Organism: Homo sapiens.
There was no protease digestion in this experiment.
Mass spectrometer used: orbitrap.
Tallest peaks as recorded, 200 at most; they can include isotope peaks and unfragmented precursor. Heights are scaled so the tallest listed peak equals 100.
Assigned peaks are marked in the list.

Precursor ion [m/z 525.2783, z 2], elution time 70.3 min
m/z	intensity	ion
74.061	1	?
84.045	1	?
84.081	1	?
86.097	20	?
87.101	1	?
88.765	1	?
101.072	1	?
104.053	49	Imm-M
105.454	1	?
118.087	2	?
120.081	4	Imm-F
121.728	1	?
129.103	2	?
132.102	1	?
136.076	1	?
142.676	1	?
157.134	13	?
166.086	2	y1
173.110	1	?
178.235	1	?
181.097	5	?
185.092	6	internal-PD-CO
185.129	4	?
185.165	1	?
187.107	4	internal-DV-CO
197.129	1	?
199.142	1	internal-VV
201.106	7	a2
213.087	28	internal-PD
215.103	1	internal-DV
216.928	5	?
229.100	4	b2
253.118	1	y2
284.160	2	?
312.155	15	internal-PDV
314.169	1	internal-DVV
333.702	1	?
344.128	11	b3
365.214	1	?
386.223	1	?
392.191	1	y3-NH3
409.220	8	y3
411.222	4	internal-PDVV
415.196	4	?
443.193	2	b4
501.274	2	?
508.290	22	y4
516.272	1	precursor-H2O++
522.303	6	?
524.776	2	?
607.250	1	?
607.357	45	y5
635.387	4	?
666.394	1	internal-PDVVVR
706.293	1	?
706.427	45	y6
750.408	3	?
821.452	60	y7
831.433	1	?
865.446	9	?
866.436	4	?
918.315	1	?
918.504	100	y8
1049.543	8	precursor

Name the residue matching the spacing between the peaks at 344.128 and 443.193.
The match is valine (V): gap 99.065, residue mass 99.068.

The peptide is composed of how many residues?
It has 9 residues.

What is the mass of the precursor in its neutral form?
Result 1048.542 Da; calc: (m/z − 1.00728) × 2.

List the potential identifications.
MPDVVVRSF (near certain, 99%)

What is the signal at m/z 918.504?
Identity of m/z 918.504: y8 - the last 8 residues (PDVVVRSF), charge 1+.

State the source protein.
Mediator of RNA polymerase II transcription subunit 27 (MED27, Q6P2C8), residues 258 to 266.

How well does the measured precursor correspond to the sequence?
Taking 525.2761 as the calculated m/z, the error equals +4.3 ppm.